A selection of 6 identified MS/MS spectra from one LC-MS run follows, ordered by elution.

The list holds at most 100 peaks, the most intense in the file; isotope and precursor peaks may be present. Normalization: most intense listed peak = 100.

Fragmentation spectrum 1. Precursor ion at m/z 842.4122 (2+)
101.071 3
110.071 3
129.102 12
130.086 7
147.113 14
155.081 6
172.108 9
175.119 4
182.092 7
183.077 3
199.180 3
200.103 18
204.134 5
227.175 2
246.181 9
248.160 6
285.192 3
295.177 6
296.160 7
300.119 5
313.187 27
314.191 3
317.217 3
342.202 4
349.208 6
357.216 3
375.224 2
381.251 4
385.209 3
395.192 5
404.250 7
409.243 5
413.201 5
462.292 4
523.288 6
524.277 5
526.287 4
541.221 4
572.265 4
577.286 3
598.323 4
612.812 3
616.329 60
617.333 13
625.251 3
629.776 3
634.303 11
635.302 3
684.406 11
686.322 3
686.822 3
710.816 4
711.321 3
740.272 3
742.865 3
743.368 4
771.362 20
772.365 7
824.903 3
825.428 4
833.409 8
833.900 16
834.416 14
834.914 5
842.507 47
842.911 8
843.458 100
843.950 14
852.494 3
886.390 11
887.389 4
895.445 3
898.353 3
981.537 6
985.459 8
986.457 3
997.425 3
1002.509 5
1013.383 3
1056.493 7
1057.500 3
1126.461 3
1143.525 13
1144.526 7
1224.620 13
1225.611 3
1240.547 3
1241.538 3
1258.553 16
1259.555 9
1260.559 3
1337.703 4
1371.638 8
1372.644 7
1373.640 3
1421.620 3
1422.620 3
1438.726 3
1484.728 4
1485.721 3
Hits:
* QALLDSAVDHGSDEVK [99%]
Mods: none; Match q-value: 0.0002; From protein: T-complex protein 1 subunit beta (CCT2, F6TK05); Location: 191-206; Precursor neutral mass: 1682.810 Da; Order not fixed by the main ion series: Q1-A2, S12-D13
Assignments:
| m/z | ion |
|---|---|
| 101.071 | a1 |
| 110.071 | H immonium |
| 129.102 | y1-H2O |
| 130.086 | y1-NH3 |
| 147.113 | y1 |
| 172.108 | a2 |
| 182.092 | b2-H2O |
| 183.077 | b2-NH3 |
| 199.180 | int LL-CO |
| 200.103 | b2 |
| 227.175 | int LL |
| 246.181 | y2 |
| 285.192 | a3 |
| 295.177 | b3-H2O |
| 296.160 | b3-NH3 |
| 313.187 | b3 |
| 314.191 | b3 M+1 |
| 342.202 | int LLD |
| 357.216 | y3-H2O |
| 375.224 | y3 |
| 409.243 | b4-NH3 |
| 523.288 | b5-H2O |
| 572.265 | y11²⁺ |
| 577.286 | y5 |
| 629.776 | y12²⁺ |
| 634.303 | y6 |
| 635.302 | y6 M+1 |
| 686.322 | y13²⁺ |
| 686.822 | y13²⁺ M+1 |
| 710.816 | b14-H2O²⁺ |
| 711.321 | b14-H2O²⁺ M+1 |
| 742.865 | y14²⁺ |
| 743.368 | y14²⁺ M+1 |
| 771.362 | y7 |
| 772.365 | y7 M+1 |
| 833.409 | precursor-H2O²⁺ |
| 833.900 | precursor-NH3²⁺ |
| 886.390 | y8 |
| 887.389 | y8 M+1 |
| 895.445 | b9-H2O |
| 985.459 | y9 |
| 986.457 | y9 M+1 |
| 1056.493 | y10 |
| 1057.500 | y10 M+1 |
| 1143.525 | y11 |
| 1144.526 | y11 M+1 |
| 1240.547 | y12-H2O |
| 1258.553 | y12 |
| 1259.555 | y12 M+1 |
| 1260.559 | y12 M+2 |
| 1371.638 | y13 |
| 1372.644 | y13 M+1 |
| 1373.640 | y13 M+2 |
| 1421.620 | b14-NH3 |
| 1422.620 | b14-NH3 M+1 |
| 1484.728 | y14 |
| 1485.721 | y14 M+1 |

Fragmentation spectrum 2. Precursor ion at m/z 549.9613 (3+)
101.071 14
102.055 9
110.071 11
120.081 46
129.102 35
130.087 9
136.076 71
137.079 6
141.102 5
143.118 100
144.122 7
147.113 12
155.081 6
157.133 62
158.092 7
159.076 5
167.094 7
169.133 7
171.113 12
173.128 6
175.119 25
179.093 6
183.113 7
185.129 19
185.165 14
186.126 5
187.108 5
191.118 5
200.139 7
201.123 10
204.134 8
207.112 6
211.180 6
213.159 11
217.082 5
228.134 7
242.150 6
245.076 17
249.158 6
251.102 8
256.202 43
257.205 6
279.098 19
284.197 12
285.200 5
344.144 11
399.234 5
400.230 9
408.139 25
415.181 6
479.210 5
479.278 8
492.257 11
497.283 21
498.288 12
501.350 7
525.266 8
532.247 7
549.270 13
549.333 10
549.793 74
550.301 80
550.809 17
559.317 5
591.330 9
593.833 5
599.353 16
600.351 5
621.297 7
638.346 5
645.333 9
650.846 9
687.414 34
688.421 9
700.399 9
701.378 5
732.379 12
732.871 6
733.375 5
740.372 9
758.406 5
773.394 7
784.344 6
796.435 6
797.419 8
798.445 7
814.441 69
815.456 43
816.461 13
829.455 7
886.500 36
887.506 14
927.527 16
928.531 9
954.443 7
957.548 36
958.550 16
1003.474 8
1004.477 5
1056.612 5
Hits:
* ALYDEVAAQGEVVRK [99%]
Mods: none; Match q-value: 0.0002; Precursor neutral mass: 1646.862 Da; Order not fixed by the main ion series: A1-L2, D4-E5, A7-Q9, G10-E11, V12-R14
Assignments:
| m/z | ion |
|---|---|
| 101.071 | Q immonium |
| 102.055 | E immonium |
| 129.102 | y1-H2O |
| 130.087 | y1-NH3 |
| 136.076 | Y immonium |
| 137.079 | Y immonium M+1 |
| 147.113 | y1 |
| 157.133 | a2 |
| 185.129 | b2 |
| 242.150 | int VAA |
| 344.144 | int DEV |
| 399.234 | y7-H2O²⁺ |
| 408.139 | int YDE |
| 415.181 | int DEVA |
| 479.278 | y9²⁺ |
| 501.350 | y4 |
| 650.846 | y12²⁺ |
| 687.414 | y6 |
| 688.421 | y6 M+1 |
| 732.379 | y13²⁺ |
| 798.445 | y7-NH3 |
| 957.548 | y9 |
| 958.550 | y9 M+1 |
| 1056.612 | y10 |

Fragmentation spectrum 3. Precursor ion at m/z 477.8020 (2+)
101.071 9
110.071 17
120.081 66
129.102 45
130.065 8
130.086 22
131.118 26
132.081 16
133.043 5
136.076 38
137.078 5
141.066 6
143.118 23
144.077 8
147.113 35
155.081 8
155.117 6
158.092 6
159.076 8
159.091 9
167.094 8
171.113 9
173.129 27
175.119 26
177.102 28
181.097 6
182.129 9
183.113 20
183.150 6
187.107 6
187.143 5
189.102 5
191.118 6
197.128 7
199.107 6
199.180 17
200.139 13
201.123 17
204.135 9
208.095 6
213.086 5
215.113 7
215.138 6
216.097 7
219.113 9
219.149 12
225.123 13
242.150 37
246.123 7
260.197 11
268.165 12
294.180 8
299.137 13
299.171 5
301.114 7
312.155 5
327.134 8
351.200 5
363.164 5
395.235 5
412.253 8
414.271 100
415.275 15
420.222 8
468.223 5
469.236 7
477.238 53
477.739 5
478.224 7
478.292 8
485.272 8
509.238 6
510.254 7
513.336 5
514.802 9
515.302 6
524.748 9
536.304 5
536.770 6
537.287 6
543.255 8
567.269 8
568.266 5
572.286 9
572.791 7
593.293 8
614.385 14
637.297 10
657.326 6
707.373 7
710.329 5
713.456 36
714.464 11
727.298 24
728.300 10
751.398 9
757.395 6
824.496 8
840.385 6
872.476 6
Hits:
* LQVTVPGIK [99%]
Mods: none; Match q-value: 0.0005; From protein: AHNAK nucleoprotein (AHNAK, A0A3Q2HJF2); Location: 241-249; Precursor neutral mass: 953.589 Da; Order not fixed by the main ion series: L1-Q2, P6-G7
Assignments:
| m/z | ion |
|---|---|
| 101.071 | Q immonium |
| 129.102 | y1-H2O |
| 130.086 | y1-NH3 |
| 147.113 | y1 |
| 225.123 | b2-NH3 |
| 242.150 | b2 |
| 260.197 | y2 |
| 268.165 | int PGI |
| 412.253 | y8-H2O²⁺ |
| 414.271 | y4 |
| 415.275 | y4 M+1 |
| 513.336 | y5 |
| 614.385 | y6 |
| 713.456 | y7 |
| 714.464 | y7 M+1 |

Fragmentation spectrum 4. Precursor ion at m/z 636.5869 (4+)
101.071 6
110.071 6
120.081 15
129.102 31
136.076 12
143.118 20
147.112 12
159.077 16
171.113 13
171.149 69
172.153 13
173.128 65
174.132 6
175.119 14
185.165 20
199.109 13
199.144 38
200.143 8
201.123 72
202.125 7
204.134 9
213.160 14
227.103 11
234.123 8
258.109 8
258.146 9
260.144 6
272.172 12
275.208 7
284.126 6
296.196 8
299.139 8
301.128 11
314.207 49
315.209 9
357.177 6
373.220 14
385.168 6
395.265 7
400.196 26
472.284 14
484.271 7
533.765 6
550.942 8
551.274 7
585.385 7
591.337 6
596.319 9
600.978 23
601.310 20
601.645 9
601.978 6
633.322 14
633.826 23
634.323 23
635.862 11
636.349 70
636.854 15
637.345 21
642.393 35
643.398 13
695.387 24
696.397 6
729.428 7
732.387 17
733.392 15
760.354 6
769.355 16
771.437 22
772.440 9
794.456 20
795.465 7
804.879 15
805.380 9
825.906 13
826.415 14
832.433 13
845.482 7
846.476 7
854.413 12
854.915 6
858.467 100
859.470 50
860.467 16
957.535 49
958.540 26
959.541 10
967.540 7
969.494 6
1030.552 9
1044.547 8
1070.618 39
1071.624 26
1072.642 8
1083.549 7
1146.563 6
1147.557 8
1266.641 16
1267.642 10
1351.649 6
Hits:
* YHVPVVVVPEGTPSDTHEQAILR [99%]
Mods: none; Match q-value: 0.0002; Precursor neutral mass: 2542.318 Da; Order not fixed by the main ion series: Y1-H2, P4-V5, P9-T12, P13-D15, T16-H17, E18-L22
Assignments:
| m/z | ion |
|---|---|
| 101.071 | Q immonium |
| 110.071 | H immonium |
| 136.076 | Y immonium |
| 175.119 | y1 |
| 301.128 | b2 |
| 400.196 | b3 |
| 484.271 | y8²⁺ |
| 550.942 | y15³⁺ |
| 551.274 | y15³⁺ M+1 |
| 596.319 | b5 |
| 633.826 | y11²⁺ |
| 634.323 | y11²⁺ M+1 |
| 695.387 | b6 |
| 696.397 | b6 M+1 |
| 729.428 | y6 |
| 794.456 | b7 |
| 795.465 | b7 M+1 |
| 825.906 | y15²⁺ |
| 826.415 | y15²⁺ M+1 |
| 967.540 | y8 |
| 1266.641 | y11 |
| 1267.642 | y11 M+1 |
Further peaks fit a co-eluting peptide: TVLVSEGIVTPR (2+), giving b2 201.123, y2 272.172, b3 314.207, y3 373.220, y6 642.393, y7 771.437, y8 858.467, y9 957.535, y10 1070.618

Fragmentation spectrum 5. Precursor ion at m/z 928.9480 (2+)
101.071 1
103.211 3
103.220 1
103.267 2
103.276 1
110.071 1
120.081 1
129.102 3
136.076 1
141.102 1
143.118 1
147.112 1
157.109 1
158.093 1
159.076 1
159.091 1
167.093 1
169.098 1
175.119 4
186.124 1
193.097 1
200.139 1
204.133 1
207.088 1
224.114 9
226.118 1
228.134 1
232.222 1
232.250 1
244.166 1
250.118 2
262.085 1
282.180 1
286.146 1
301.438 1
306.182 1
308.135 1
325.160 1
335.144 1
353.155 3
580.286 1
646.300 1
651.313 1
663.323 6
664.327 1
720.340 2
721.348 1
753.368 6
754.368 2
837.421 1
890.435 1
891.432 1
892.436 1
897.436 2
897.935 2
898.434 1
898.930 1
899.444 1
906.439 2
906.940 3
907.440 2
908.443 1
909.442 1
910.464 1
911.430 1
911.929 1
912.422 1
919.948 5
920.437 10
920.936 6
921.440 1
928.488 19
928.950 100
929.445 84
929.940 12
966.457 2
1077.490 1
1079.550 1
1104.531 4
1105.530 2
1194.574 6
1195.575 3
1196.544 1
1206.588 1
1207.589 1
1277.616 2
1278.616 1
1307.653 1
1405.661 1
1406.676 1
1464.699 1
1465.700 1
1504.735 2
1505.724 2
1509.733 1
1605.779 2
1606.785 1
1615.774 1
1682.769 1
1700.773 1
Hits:
* RETTYPAAVDWSAYAR [90%]
Mods: none; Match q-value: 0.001; From protein: CN hydrolase domain-containing protein (A0A9L0RVT4); Location: 311-326; Precursor neutral mass: 1855.881 Da; Order not fixed by the main ion series: T3-Y5, P6-A8, V9-D10, W11-A15
Assignments:
| m/z | ion |
|---|---|
| 136.076 | Y immonium |
| 157.109 | y1-H2O |
| 158.093 | y1-NH3 |
| 159.091 | W immonium |
| 175.119 | y1 |
| 286.146 | b2 |
| 651.313 | b5 |
| 753.368 | y6 |
| 754.368 | y6 M+1 |
| 890.435 | b8 |
| 919.948 | precursor-H2O²⁺ |
| 920.437 | precursor-NH3²⁺ |
| 920.936 | precursor-NH3²⁺ M+1 |
| 921.440 | precursor-NH3²⁺ M+2 |
| 928.950 | precursor²⁺ |
| 929.445 | precursor²⁺ M+1 |
| 929.940 | precursor²⁺ M+2 |
| 1104.531 | b10 |
| 1105.530 | b10 M+1 |
| 1206.588 | y11 |
| 1207.589 | y11 M+1 |
| 1682.769 | b15 |
| 1700.773 | y15 |

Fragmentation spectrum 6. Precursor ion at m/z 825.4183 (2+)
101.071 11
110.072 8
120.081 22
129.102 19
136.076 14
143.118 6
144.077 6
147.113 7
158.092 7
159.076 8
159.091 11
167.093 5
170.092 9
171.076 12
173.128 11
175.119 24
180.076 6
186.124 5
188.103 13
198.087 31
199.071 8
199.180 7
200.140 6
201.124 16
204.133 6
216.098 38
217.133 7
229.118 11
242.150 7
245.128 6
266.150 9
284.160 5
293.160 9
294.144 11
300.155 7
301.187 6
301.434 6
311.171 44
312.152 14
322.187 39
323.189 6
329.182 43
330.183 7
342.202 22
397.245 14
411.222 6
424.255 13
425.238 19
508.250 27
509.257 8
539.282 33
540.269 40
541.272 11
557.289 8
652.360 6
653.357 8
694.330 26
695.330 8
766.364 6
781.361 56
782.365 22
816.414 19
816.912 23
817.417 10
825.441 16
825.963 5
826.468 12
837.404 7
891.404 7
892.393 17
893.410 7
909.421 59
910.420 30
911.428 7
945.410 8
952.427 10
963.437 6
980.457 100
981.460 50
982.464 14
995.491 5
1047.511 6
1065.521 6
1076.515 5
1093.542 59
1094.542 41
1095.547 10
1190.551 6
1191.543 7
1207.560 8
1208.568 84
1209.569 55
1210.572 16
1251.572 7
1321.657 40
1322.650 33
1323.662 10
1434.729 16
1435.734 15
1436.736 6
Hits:
* QSLLDLAQSWGEFR [99%]
Mods: none; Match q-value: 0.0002; From protein: Branched-chain-amino-acid aminotransferase (BCAT2, A0A9L0R403); Location: 387-400; Precursor neutral mass: 1648.822 Da; Order not fixed by the main ion series: Q1-S2, G11-E12
Assignments:
| m/z | ion |
|---|---|
| 101.071 | a1 |
| 120.081 | F immonium |
| 158.092 | y1-NH3 |
| 159.091 | W immonium |
| 173.128 | int SL-CO |
| 175.119 | y1 |
| 188.103 | a2 |
| 198.087 | b2-H2O |
| 199.071 | b2-NH3 |
| 201.124 | int SL |
| 216.098 | b2 |
| 229.118 | int LD |
| 300.155 | int DLA |
| 301.187 | a3 |
| 311.171 | b3-H2O |
| 312.152 | b3-NH3 |
| 322.187 | y2 |
| 323.189 | y2 M+1 |
| 329.182 | b3 |
| 330.183 | b3 M+1 |
| 342.202 | int LLD |
| 424.255 | b4-H2O |
| 425.238 | b4-NH3 |
| 508.250 | y4 |
| 509.257 | y4 M+1 |
| 539.282 | b5-H2O |
| 540.269 | b5-NH3 |
| 541.272 | b5-NH3 M+1 |
| 557.289 | b5 |
| 652.360 | b6-H2O |
| 694.330 | y5 |
| 695.330 | y5 M+1 |
| 781.361 | y6 |
| 782.365 | y6 M+1 |
| 816.414 | precursor-H2O²⁺ |
| 816.912 | precursor-NH3²⁺ |
| 817.417 | precursor-NH3²⁺ M+1 |
| 891.404 | y7-H2O |
| 892.393 | y7-NH3 |
| 909.421 | y7 |
| 910.420 | y7 M+1 |
| 911.428 | y7 M+2 |
| 963.437 | y8-NH3 |
| 980.457 | y8 |
| 981.460 | y8 M+1 |
| 982.464 | y8 M+2 |
| 1076.515 | y9-NH3 |
| 1093.542 | y9 |
| 1094.542 | y9 M+1 |
| 1095.547 | y9 M+2 |
| 1190.551 | y10-H2O |
| 1191.543 | y10-NH3 |
| 1208.568 | y10 |
| 1209.569 | y10 M+1 |
| 1210.572 | y10 M+2 |
| 1321.657 | y11 |
| 1322.650 | y11 M+1 |
| 1323.662 | y11 M+2 |
| 1434.729 | y12 |
| 1435.734 | y12 M+1 |
| 1436.736 | y12 M+2 |

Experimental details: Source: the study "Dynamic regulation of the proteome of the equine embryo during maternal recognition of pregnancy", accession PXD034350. Sample: Equus caballus. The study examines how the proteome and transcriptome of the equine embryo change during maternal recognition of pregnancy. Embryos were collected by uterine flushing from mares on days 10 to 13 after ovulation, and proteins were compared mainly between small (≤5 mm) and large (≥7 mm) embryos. Conditions of this sample: material: embryo (conceptus). Proteins were subjected to digestion with trypsin. Acquired on Q Exactive HF with HCD.